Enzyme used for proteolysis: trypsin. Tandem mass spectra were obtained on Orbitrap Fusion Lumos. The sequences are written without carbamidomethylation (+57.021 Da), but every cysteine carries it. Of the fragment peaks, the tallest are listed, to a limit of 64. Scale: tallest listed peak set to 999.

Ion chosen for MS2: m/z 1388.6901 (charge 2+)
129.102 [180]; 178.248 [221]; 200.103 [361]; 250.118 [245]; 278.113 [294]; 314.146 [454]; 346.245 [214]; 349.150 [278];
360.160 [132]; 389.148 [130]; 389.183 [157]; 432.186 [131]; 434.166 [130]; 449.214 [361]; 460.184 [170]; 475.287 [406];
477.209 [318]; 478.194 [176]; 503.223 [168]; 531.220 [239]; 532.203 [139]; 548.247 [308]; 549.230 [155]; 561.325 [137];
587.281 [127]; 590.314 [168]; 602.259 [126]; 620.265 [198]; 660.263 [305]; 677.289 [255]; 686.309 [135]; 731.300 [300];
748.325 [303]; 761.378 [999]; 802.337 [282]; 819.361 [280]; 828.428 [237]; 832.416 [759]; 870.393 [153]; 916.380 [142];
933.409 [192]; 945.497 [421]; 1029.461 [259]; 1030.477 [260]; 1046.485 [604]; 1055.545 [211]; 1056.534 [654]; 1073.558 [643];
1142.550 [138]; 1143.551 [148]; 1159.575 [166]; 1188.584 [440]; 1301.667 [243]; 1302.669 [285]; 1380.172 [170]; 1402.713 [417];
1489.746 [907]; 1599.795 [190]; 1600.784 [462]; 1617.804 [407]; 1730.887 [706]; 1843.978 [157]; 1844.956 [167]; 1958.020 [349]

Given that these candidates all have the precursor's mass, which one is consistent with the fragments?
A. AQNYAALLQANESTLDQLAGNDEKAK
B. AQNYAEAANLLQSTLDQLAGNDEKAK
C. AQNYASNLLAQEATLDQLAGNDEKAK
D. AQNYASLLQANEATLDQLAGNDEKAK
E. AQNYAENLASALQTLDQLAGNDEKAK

AQNYAEAANLLQSTLDQLAGNDEKAK, candidate B. In terms of matched b and y ions, the counts are 15 for A, 25 for B, 15 for C, 14 for D and 15 for E.

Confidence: confident, 99%
Annotation:
- 129.102: y1-H2O
- 200.103: b2
- 250.118: internal NY-CO
- 278.113: internal NY
- 314.146: b3
- 346.245: y3
- 349.150: internal NYA
- 449.214: a4
- 460.184: b4-NH3
- 475.287: y4
- 477.209: b4
- 478.194: internal NYAE
- 531.220: b5-NH3
- 548.247: b5
- 590.314: y5
- 660.263: b6-NH3
- 677.289: b6
- 731.300: b7-NH3
- 748.325: b7
- 761.378: y7
- 802.337: b8-NH3
- 819.361: b8
- 832.416: y8
- 916.380: b9-NH3
- 933.409: b9
- 945.497: y9
- 1029.461: b10-NH3
- 1046.485: b10
- 1055.545: y10-H2O
- 1056.534: y10-NH3
- 1073.558: y10
- 1142.550: b11-NH3
- 1143.551: b11-NH3 isotope
- 1159.575: b11
- 1188.584: y11
- 1301.667: y12
- 1302.669: y12 isotope
- 1380.172: p-NH3++
- 1402.713: y13
- 1489.746: y14
- 1599.795: y15-H2O
- 1600.784: y15-NH3
- 1617.804: y15
- 1730.887: y16
- 1843.978: y17
- 1958.020: y18